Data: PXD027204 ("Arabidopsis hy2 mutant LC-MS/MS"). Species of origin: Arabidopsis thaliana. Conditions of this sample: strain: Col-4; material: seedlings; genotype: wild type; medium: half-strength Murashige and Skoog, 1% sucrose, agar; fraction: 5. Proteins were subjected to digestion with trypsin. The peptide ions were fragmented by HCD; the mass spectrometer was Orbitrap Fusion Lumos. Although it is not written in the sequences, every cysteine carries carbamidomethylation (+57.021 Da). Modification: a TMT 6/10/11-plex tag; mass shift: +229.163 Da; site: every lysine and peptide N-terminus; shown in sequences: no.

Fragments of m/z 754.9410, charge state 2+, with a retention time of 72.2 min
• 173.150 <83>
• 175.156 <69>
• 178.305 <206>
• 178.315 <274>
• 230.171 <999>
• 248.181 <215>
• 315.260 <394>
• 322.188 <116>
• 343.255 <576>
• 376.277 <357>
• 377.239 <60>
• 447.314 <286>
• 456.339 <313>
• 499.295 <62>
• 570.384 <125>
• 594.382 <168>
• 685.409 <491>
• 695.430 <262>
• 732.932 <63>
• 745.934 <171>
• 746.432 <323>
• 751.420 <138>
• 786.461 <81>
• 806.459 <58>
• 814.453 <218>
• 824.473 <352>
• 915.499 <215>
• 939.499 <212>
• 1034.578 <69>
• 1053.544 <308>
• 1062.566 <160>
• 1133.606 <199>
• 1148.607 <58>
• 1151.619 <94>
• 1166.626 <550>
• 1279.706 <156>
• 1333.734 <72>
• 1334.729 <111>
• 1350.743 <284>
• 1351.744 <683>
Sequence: ILNDETFAK, confident
Modifications: only the fixed ones | Molecular formula: C63[13C]8H115N13[15N]2O20 | Cleavages seen: 8 of 8 | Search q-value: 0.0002 | Precursor neutral mass: 1507.867 Da
Matched peaks: cleaved tag (230.171); a1 (315.260); b1 (343.255); y1 (376.277); y2 (447.314); b2 (456.339); b3 (570.384); y3 (594.382); b4 (685.409); y4 (695.430); p-H2O^2 (745.934); p-NH3^2 (746.432); a5 (786.461); y5-H2O (806.459); b5 (814.453); y5 (824.473); b6 (915.499); y6 (939.499); a7 (1034.578); y7 (1053.544); b7 (1062.566); b8 (1133.606); y8-H2O (1148.607); y8 (1166.626)